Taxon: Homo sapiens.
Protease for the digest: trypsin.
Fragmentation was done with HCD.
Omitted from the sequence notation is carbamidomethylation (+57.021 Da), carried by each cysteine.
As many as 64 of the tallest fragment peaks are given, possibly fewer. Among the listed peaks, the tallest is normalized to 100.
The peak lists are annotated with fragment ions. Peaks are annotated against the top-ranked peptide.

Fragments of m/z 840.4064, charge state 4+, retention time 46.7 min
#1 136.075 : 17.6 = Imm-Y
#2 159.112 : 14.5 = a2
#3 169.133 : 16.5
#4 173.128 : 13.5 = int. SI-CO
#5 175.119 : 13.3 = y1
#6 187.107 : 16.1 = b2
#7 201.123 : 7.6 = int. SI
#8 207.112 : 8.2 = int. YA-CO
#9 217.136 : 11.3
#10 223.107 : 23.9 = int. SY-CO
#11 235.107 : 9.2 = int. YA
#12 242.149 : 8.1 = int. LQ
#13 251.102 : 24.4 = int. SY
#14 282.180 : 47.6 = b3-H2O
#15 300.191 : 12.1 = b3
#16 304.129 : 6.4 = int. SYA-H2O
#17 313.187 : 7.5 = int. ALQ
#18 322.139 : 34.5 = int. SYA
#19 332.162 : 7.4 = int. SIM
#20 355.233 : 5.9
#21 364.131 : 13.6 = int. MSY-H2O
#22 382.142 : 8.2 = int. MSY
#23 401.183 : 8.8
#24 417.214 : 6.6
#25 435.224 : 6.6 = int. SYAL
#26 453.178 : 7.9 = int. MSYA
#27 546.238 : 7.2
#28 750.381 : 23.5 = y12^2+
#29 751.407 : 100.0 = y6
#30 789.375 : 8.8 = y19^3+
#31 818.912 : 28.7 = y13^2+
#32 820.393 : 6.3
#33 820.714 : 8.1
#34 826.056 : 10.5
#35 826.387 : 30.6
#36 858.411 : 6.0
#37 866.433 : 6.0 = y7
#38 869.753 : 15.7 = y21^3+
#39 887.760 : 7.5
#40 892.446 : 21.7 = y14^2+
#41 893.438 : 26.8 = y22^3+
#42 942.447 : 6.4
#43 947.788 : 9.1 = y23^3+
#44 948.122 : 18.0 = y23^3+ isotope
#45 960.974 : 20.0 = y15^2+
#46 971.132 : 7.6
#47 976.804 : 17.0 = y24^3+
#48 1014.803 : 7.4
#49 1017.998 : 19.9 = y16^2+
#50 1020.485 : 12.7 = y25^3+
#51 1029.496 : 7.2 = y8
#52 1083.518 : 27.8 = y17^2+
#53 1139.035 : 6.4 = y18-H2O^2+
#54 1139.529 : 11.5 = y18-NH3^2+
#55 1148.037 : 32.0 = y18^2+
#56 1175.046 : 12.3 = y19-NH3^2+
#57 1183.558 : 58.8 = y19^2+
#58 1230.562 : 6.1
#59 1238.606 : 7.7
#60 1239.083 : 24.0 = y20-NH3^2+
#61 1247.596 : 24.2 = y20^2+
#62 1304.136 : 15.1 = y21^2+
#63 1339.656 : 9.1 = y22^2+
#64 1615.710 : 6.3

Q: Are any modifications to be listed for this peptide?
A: None.

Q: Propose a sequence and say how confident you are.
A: VSIMSYALQAEMNHFHSNRIYDYNSVIR [99%]

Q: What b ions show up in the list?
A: b2 and b3.

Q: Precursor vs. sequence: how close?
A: Theoretical m/z 840.4079; mass error -1.7 ppm.

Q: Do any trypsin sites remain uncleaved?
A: Count: 1. Location: after R19.